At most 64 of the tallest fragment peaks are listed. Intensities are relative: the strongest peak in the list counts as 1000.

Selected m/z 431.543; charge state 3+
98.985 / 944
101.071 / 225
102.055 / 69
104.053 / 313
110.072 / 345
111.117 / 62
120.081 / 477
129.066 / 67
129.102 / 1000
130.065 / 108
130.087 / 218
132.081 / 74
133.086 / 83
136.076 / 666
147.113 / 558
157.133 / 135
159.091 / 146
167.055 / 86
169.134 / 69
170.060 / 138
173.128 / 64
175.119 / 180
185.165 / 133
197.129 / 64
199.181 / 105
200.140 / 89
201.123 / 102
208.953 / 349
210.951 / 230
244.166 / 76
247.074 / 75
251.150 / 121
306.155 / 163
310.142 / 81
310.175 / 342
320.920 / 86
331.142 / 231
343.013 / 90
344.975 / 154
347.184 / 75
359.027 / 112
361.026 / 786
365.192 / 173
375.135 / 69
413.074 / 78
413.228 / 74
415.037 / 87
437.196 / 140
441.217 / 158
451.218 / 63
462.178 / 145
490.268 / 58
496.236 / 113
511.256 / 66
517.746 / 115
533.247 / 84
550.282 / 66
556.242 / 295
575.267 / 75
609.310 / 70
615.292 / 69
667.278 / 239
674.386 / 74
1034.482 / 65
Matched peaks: 101.071 -> imm. Q; 104.053 -> imm. M; 110.072 -> imm. H; 129.102 -> y1-H2O; 130.087 -> y1-NH3; 136.076 -> imm. Y; 147.113 -> y1; 200.140 -> a2; 310.175 -> y2; 347.184 -> b3-H2O; 365.192 -> b3; 375.135 -> int QDM; 441.217 -> y3; 496.236 -> b4; 533.247 -> y8++; 556.242 -> y4; 609.310 -> b5; 667.278 -> y5-NH3
Call: NLHMLQDMYK [almost certain, 99%]
Measured neutral mass: 1291.607 Da; Order not shown by the fragments: N1-L2

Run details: Source organism: Arabidopsis thaliana. The sample: material: seedlings; time: 8 days growth, 6 h biotin labelling; medium: liquid medium; extract: streptavidin-purified biotinylated proteins, on-bead trypsin digest. The protein sample was treated with trypsin for digestion. Acquisition instrument: Q Exactive Plus.